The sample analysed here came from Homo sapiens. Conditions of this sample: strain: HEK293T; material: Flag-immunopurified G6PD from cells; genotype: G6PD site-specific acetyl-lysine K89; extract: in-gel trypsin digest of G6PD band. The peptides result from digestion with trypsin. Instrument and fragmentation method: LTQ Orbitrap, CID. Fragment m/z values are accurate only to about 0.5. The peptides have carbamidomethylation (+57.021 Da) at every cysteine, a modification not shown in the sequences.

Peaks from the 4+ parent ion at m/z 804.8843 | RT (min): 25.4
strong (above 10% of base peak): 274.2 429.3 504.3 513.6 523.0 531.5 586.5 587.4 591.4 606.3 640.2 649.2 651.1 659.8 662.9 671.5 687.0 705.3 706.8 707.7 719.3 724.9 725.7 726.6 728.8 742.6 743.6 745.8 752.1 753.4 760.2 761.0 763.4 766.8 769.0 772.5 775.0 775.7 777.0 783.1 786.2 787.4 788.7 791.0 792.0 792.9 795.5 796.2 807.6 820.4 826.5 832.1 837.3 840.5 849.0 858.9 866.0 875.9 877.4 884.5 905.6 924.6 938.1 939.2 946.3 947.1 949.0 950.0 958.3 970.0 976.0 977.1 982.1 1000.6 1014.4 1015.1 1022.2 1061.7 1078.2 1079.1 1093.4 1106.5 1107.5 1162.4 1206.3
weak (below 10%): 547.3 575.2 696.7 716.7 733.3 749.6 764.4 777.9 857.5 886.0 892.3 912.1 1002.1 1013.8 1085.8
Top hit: DVMQNHLLQ(deam)MLCLVAMEKPASTNSDDVR
P(correct): 0.45
Not ruled out: DVMQN(deam)HLLQMLCLVAMEKPASTNSDDVR [0.25]; DVMQ(deam)NHLLQMLCLVAMEKPASTNSDDVR [0.20]
Protein: Glucose-6-phosphate 1-dehydrogenase (G6PD, P11413)
Taxon: Homo sapiens
Precursor neutral mass: 3215.508 Da
Fragment annotation under the best match: y2+ = 274.2, y4+ = 504.3, y5+ = 591.4, y6+ = 705.3, y10+ = 1061.7, y14++ = 761.0, b10++ = 606.3, b11++ = 662.9, b14++ = 849.0, b15++ = 884.5, b17++ = 1014.4, b20++ = 1162.4, b21++ = 1206.3, b7-H2O+ = 820.4, b19+++ or y14-H2O++ = 752.1